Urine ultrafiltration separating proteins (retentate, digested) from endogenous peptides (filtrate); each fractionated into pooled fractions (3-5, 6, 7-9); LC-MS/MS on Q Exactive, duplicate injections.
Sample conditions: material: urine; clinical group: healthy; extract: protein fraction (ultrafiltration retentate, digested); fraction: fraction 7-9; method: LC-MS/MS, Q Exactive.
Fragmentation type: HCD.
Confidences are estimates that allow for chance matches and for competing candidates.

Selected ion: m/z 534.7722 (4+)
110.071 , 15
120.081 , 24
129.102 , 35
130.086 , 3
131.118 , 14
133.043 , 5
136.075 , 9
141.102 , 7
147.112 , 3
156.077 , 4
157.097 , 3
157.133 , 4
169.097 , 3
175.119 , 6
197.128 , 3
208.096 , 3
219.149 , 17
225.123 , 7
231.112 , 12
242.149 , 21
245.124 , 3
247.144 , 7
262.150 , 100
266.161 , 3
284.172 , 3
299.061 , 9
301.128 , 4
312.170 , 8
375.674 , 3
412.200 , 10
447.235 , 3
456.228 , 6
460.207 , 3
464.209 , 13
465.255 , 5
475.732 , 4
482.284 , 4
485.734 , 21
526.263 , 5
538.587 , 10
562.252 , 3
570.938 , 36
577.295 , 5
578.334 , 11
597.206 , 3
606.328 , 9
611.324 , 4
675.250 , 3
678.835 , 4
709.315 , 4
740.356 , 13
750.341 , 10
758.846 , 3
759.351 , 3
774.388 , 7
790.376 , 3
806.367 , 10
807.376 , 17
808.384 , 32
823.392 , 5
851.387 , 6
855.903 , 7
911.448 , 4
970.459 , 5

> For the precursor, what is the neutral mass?
2135.060 Da, which is the difference m/z − 1.00728 multiplied by 4.

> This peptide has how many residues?
Its length is 18 residues.

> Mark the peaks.
imm H 110.071, imm C(cam) 133.043, imm Y 136.075, y1 175.119, b2-NH3 225.123, b2 242.149, y7 2+ 456.228, y4-NH3 465.255, y4 482.284, y13 3+ 538.587, y14 3+ 570.938, y5 611.324, y11 2+ 678.835, y12-NH3 2+ 750.341, y12 2+ 758.846, y12 2+ isotope 759.351, y6 774.388, y13 2+ 807.376, y14 2+ 855.903, y7 911.448

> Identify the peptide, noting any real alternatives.
LQIAPPC(cam)TSEKHYEHLGR
Assignment confidence: 99%